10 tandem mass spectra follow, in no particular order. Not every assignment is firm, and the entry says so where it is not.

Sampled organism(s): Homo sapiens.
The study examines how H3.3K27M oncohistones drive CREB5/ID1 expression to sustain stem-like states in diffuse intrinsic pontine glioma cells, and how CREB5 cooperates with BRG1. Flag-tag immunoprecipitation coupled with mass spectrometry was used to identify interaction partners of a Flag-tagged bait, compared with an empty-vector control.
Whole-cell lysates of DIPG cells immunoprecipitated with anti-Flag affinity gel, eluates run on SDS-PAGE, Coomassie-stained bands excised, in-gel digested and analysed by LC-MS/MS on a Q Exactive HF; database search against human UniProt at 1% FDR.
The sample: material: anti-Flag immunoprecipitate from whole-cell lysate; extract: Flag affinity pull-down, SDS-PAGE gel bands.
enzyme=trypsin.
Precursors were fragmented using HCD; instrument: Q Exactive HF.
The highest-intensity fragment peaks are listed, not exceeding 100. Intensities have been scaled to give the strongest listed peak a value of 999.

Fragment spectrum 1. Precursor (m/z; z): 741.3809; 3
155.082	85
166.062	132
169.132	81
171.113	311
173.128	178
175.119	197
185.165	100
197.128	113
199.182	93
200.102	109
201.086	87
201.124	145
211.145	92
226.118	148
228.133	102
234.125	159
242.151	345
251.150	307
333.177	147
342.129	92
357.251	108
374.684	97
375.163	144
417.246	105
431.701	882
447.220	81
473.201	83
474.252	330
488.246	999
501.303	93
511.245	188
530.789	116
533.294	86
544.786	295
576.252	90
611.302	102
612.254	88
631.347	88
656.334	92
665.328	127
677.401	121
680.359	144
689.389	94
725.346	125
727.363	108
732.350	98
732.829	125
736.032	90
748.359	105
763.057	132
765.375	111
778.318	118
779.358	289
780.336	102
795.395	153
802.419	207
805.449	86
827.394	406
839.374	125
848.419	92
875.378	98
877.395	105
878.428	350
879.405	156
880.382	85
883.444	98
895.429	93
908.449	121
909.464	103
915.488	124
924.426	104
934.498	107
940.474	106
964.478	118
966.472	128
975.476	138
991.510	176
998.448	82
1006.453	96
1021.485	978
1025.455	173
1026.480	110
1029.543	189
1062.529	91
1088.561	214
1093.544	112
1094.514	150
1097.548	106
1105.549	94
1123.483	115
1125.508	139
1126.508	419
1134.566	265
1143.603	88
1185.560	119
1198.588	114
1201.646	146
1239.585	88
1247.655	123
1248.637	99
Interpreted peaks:
y3 +ADK 333.177
y5 +SI 533.294
y6 +F 680.359
y7 +D 795.395
y8 +E 924.426
y9 +P 1021.485
y9++ 511.245
y10 +I 1134.566
y11 +I 1247.655
b2 +IH 251.150
b5 +C[Propionamide]SV 611.302
b6 +H 748.359
b6++ 374.684
b7++ +N 431.701
b8 +I 975.476
b8++ 488.246
b9 +I 1088.561
b9++ 544.786
b10 +I 1201.646
internal PED 342.129
Proposed peptides: {"IHC[Propionamide]SVHNIIIPEDFSIADK": "70%"}

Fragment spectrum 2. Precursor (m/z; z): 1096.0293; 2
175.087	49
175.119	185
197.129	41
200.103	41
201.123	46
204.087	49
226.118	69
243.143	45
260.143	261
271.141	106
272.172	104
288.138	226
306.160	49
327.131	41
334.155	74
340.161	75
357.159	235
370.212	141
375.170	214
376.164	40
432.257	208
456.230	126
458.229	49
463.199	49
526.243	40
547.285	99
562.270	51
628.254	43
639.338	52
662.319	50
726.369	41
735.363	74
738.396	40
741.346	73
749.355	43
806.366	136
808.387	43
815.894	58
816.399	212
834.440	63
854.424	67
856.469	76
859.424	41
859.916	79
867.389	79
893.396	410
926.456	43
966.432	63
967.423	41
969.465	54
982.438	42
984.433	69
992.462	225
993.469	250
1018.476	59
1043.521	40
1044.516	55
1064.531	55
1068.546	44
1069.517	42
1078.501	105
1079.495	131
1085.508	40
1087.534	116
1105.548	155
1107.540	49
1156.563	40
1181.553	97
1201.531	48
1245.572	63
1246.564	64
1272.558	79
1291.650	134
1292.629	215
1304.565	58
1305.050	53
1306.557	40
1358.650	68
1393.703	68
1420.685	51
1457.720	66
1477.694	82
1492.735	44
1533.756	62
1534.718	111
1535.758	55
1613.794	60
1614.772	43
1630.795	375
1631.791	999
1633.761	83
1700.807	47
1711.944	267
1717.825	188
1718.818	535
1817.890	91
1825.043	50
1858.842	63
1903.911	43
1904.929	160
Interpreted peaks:
y1 +R 175.119
y4 +GSL 432.257
y5 +D 547.285
y6 +D 662.319
y7 +S 749.355
y8 +G 806.366
y9 +S 893.396
y10 +V 992.462
y11 +L 1105.548
y12 +W 1291.650
y15 +GGQ 1533.756
y16 +P 1630.795
y16++ 815.894
y17 +S 1717.825
y17++ 859.424
y19 +SV 1903.911
b2 +C[Propionamide]L 288.138
b3 +S 375.170
y17-NH3 1700.807
b3-H2O 357.159
b4-H2O 456.230
a2 260.143
parent-NH3++ 1087.534
internal PGGQ 340.161
internal PGGQW 526.243
y10 M+1 993.469
Proposed peptides: {"C[Propionamide]LSVSPGGQWLVSGSDDGSLR": "70%"}

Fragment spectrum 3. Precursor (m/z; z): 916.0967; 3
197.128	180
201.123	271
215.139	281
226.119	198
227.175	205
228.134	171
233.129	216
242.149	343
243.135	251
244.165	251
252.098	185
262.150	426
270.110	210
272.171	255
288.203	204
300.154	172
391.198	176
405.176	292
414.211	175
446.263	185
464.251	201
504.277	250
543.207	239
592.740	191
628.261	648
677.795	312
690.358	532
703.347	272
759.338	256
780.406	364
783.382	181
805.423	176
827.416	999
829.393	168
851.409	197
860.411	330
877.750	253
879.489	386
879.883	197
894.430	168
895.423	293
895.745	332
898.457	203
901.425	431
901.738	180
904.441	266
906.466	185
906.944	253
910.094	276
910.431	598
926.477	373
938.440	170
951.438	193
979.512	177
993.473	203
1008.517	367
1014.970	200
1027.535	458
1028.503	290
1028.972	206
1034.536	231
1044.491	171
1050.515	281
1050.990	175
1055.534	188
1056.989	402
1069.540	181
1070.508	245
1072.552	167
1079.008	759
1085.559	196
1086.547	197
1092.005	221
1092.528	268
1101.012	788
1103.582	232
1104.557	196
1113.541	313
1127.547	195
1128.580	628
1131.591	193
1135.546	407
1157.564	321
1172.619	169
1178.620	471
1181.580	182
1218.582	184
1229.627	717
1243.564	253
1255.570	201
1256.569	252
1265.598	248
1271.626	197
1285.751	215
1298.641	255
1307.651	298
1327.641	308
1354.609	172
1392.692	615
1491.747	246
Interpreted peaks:
y2 +SR 262.150
y3 +E 391.198
y4 +L 504.277
y5 +W 690.358
y6 +H 827.416
y6++ 414.211
y7 +V 926.477
y8 +T 1027.535
y9 +T 1128.580
y10 +T 1229.627
y11 +Y 1392.692
y12 +V 1491.747
y17++ 1014.970
y19++ +TA 1101.012
y20++ +I 1157.564
y23+++ +GPY 877.750
b3 +DGP 270.110
b19++ 1028.972
y19-H2O++ 1092.005
b3-H2O 252.098
parent-H2O+++ 910.094
parent-NH3+++ 910.431
internal AVA 242.149
internal EAV 300.154
Proposed peptides: {"DGPYITAEEAVAVYTTTVHWLESR plus a calcium ion in place of two protons (+37.947 Da), site not determined": "90%"}

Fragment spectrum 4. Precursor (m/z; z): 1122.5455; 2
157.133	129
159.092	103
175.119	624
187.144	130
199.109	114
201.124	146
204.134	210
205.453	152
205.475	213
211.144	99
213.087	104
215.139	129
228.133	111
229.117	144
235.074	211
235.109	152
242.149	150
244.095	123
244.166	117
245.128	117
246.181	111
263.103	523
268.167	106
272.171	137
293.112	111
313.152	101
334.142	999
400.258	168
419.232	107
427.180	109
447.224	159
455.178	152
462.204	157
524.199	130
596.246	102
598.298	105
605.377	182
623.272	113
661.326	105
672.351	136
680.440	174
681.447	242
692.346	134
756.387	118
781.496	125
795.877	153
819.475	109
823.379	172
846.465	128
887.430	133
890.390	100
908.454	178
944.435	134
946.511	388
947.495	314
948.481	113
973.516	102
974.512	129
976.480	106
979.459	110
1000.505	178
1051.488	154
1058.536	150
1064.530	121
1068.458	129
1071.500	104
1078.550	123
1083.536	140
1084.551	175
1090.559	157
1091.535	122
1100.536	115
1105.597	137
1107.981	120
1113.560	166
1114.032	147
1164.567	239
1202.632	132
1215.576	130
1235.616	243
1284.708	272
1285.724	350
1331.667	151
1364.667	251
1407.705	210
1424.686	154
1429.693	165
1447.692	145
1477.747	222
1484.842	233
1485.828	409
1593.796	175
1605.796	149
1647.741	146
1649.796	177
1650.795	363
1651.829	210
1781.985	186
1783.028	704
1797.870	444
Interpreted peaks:
y2 +GK 204.134
y8 846.465
y9 +Q 974.512
y11 +DL 1202.632
y12 +E 1331.667
y14 +FD 1593.796
y15 +G 1650.795
y16 +F 1797.870
b2 +DF 263.103
b3 +A 334.142
b4 +I 447.224
y13-NH3 1429.693
a2 235.109
a4 419.232
parent-H2O++ 1113.560
parent-NH3++ 1114.032
Proposed peptides: {"DFAIFGFDEDLQQ[Deamidated]EGTLLGK": "90%"}
Molecular formula: C102H150N22O35
Calculated mass: 2243.0634 Da
Bond coverage: 10 of 19

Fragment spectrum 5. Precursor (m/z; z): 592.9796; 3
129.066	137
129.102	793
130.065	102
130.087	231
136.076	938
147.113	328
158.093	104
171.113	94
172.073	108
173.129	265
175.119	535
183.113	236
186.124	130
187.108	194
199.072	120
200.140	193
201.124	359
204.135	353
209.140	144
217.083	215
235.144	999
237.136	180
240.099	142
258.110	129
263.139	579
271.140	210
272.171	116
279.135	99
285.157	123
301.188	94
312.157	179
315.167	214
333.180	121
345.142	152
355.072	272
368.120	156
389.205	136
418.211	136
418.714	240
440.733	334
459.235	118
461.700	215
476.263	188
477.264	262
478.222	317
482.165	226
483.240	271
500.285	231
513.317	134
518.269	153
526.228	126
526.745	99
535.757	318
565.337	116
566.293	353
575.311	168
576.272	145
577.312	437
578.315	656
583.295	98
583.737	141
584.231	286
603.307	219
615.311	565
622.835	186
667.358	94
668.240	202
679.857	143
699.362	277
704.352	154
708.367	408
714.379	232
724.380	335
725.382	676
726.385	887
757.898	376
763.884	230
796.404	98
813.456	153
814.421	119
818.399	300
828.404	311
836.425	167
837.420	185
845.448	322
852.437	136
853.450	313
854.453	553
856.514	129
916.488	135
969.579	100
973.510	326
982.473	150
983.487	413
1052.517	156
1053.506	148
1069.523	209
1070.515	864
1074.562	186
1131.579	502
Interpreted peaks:
y1 +R 175.119
y5 603.307
y7 +GK[Carbamidomethyl] 845.448
y8 +A 916.488
y9 +G 973.510
y10 +T 1074.562
y11 +G 1131.579
y11++ 566.293
y12++ +L 622.835
y13++ +N 679.857
y14++ +G 708.367
y15++ +V 757.898
b2 +VY 263.139
y1-NH3 158.093
y14-H2O++ 699.362
a2 235.144
internal VGN 271.140
internal GNL 285.157
imm. Y 136.076
Proposed peptides: {"VYVGNLGTGAGK[Carbamidomethyl]GELER": "45%", "VYVGNLGTGAGKGE[Carbamidomethyl]LER": "15%", "VYVGNLGTGAGKGELE[Carbamidomethyl]R": "15%"}
Same sequence; the site is what is uncertain.

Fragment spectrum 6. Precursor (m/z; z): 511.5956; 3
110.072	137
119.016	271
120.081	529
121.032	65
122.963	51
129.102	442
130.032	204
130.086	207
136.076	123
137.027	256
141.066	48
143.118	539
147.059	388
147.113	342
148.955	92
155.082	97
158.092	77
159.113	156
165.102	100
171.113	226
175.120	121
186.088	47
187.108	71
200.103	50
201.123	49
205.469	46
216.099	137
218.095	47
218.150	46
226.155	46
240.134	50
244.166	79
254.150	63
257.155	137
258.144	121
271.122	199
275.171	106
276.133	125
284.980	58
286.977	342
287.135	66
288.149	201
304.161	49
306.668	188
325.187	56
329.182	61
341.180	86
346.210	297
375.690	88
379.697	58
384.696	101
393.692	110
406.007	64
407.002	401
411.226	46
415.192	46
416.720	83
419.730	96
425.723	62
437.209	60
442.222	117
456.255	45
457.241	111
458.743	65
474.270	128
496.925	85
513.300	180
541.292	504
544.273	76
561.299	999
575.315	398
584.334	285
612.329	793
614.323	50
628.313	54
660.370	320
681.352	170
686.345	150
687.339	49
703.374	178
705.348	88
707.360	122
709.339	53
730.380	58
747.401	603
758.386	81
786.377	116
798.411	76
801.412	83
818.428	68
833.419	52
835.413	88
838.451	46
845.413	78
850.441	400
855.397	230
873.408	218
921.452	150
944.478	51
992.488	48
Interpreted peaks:
y1 +K 147.113
y2 +Q 275.171
y3 +A 346.210
y4 +Q 474.270
y5 +S 561.299
y6 +V 660.370
y7 +S 747.401
y8 +C[Propionamide] 921.452
y9 +A 992.488
b2 +MR 288.149
b4 +PG 442.222
b5 +V 541.292
b6 +A 612.329
b6++ 306.668
b7 +C[Propionamide] 786.377
b7++ 393.692
b8 +S 873.408
b8++ 437.209
y1-H2O 129.102
y1-NH3 130.086
y2-NH3 258.144
y3-NH3 329.182
y4-H2O 456.255
y4-NH3 457.241
y5-NH3 544.273
y7-NH3 730.380
b2-NH3 271.122
b8-H2O 855.397
a5 513.300
a6 584.334
a7 758.386
a8 845.413
internal VA-CO 143.118
internal PG 155.082
internal SV-CO 159.113
internal VA 171.113
internal SV 187.108
internal QA 200.103
internal SQ 216.099
internal PGV 254.150
internal SQA 287.135
internal PGVA 325.187
internal SQAQ 415.192
Proposed peptides: {"MRPGVAC[Propionamide]SVSQAQK": "90%"}
Molecular formula: C62H109N21O20S2
Calculated mass: 1531.7599 Da
Bond coverage: 11 of 13

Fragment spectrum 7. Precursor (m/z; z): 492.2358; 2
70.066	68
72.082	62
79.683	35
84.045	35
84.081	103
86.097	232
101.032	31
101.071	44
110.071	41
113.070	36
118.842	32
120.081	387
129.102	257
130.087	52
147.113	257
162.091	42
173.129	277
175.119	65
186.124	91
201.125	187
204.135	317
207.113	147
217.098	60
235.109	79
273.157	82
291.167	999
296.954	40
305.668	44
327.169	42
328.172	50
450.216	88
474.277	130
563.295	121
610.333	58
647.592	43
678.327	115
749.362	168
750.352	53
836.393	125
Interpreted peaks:
y1 +R 175.119
y3 +TC[Propionamide] 450.216
y4 +L 563.295
y5 +D 678.327
y6 +A 749.362
y7 +S 836.393
b2 +FS 235.109
b2-H2O 217.098
a2 207.113
imm. L/I 86.097
imm. F 120.081
Proposed peptides: {"FSADLTC[Propionamide]R": "75%"}

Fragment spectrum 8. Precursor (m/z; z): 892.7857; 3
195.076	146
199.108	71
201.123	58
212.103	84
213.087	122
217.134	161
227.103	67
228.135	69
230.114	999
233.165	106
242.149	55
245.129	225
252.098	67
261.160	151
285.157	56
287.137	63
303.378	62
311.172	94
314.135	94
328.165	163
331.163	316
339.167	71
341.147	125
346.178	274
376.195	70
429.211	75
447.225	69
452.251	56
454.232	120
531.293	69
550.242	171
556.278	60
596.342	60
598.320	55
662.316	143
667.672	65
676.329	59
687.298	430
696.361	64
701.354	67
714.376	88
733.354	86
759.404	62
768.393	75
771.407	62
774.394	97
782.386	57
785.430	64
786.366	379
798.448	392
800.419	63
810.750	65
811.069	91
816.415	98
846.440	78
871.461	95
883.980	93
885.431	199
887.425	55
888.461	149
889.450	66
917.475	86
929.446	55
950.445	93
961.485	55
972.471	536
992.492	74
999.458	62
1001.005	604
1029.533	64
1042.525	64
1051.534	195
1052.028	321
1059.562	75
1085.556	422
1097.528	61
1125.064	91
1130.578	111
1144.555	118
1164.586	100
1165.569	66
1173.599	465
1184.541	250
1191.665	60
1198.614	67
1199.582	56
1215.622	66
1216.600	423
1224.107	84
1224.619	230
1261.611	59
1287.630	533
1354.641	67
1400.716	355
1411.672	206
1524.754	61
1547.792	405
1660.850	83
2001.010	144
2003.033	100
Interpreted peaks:
y3 +NSR 376.195
y4 +C[Propionamide] 550.242
y5 +H 687.298
y6 +V 786.366
y7 +V 885.431
y8 +S 972.471
y9 +L 1085.556
y10 +M 1216.600
y11 +A 1287.630
y12 +L 1400.716
y13 +F 1547.792
y13++ 774.394
y14 +L 1660.850
y17 +PEN 2001.010
y17++ 1001.005
y18++ +T 1051.534
y19++ +F 1125.064
y20++ +P 1173.599
y21++ +T 1224.107
y21+++ 816.415
b2 +TQ 230.114
b3 +T 331.163
b6 +PFT 676.329
y2-NH3 245.129
y10-NH3 1199.582
y17-NH3++ 992.492
y18-H2O++ 1042.525
y20-H2O++ 1164.586
b2-H2O 212.103
b2-NH3 213.087
b3-NH3 314.135
b9-NH3 999.458
internal TP 199.108
internal LS 201.123
internal PE 227.103
internal NL 228.135
internal LF-CO 233.165
internal LF 261.160
internal TPF-H2O 328.165
internal PEN 341.147
internal TPF 346.178
internal TPFT 447.225
internal PENL 454.232
y18++ M+1 1052.028
y21++ M+1 1224.619
Proposed peptides: {"TQTPFTPENLFLAMLSVVHC[Propionamide]NSR": "75%"}

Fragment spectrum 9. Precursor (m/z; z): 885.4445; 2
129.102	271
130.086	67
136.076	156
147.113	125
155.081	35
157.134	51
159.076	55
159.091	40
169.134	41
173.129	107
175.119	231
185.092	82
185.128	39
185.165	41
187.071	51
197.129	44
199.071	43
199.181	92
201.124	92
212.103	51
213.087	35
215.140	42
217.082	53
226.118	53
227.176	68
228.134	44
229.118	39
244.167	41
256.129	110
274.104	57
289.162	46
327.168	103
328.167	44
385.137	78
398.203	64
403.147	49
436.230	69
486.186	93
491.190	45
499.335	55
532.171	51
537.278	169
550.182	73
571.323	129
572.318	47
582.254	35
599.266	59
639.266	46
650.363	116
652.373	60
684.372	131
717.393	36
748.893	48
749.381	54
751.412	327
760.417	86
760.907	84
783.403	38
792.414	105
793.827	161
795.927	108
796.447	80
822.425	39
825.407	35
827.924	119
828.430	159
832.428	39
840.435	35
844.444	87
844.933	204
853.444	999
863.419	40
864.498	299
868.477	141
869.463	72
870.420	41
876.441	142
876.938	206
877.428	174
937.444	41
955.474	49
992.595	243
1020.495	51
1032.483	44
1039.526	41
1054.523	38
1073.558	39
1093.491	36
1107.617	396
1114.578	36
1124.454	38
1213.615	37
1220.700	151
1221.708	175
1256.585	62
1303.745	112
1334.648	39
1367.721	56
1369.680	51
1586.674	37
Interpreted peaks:
y1 +R 175.119
y2 +N 289.162
y3 +F 436.230
y4 +T 537.278
y5 +L 650.363
y6 +T 751.412
y7 +L 864.498
y8 +K 992.595
y9 +D 1107.617
y10 +I 1220.700
y11++ +M[Oxidation] 684.372
y12++ +E 748.893
y13++ +S 792.414
y14++ +A 827.924
b2 +N[Deamidated]A 187.071
b3 +S 274.104
b4 +E 403.147
b5 +M[Oxidation] 550.182
b12 1334.648
y11-CH4SO 1303.745
y11-CH4SO++ 652.373
y13-H2O++ 783.403
y14-CH4SO++ 795.927
b4-H2O 385.137
b5-CH4SO 486.186
b5-H2O 532.171
b6-CH4SO 599.266
b9-CH4SO 955.474
a2 159.076
parent-CH4SO++ 853.444
parent-H2O++ 876.441
y14++ M+1 828.430
parent-H2O++ M+1 876.938
y10 M+1 1221.708
Proposed peptides: {"N[Deamidated]ASEM[Oxidation]IDKLTLTFNR": "99%"}
Molecular formula: C75H124N20O27S
Calculated mass: 1768.8666 Da
Bond coverage: 14 of 14

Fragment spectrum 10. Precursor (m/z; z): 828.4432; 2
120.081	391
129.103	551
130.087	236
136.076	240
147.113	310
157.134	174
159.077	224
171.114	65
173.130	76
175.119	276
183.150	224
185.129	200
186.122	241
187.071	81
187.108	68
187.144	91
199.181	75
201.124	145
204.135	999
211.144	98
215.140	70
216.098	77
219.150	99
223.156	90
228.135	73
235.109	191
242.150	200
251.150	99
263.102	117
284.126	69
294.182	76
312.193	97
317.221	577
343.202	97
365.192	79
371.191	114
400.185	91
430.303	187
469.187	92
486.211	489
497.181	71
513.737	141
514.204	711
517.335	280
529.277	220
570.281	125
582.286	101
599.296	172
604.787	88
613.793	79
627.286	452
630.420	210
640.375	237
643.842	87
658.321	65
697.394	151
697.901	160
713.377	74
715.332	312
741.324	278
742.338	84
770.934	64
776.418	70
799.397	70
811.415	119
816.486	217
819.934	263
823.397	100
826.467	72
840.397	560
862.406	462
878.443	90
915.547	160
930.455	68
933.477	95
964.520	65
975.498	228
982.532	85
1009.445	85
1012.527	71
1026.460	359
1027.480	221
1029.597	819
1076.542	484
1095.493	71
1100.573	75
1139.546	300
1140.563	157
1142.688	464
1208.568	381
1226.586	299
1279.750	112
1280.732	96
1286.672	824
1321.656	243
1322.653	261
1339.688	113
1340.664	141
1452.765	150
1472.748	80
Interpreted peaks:
y1 +K 147.113
y2 +G 204.135
y3 +L 317.221
y4 +L 430.303
y5 +S 517.335
y6 +L 630.420
y7 +E[Carbamidomethyl] 816.486
y8 +V 915.547
y9 +N 1029.597
y10 +I 1142.688
y11 +H 1279.750
y11++ 640.375
y12++ +N 697.394
y13++ +F 770.934
b2 +DF 263.102
b4 +NH 514.204
b5 +I 627.286
b6 +N 741.324
b7 +V 840.397
b8 +E[Carbamidomethyl] 1026.460
b8++ 513.737
b9 +L 1139.546
b9++ 570.281
b10 +S 1226.586
b10++ 613.793
b11 +L 1339.688
b12 +L 1452.765
y1-H2O 129.103
y1-NH3 130.087
y2-H2O 186.122
y2-NH3 187.108
b4-NH3 497.181
b8-NH3 1009.445
b10-H2O 1208.568
b10-H2O++ 604.787
b11-H2O 1321.656
b11-NH3 1322.653
a2 235.109
a4 486.211
a5 599.296
parent-NH3++ 819.934
internal LG 171.114
internal LS-CO 173.130
internal LS 201.124
internal HI-CO 223.156
internal IN 228.135
internal HI 251.150
internal NHI 365.192
internal NVE[Carbamidomethyl] 400.185
imm. F 120.081
y12++ M+1 697.901
Proposed peptides: {"DFNHINVE[Carbamidomethyl]LSLLGK": "90%"}
Molecular formula: C74H118N20O23
Calculated mass: 1654.8679 Da
Bond coverage: 13 of 13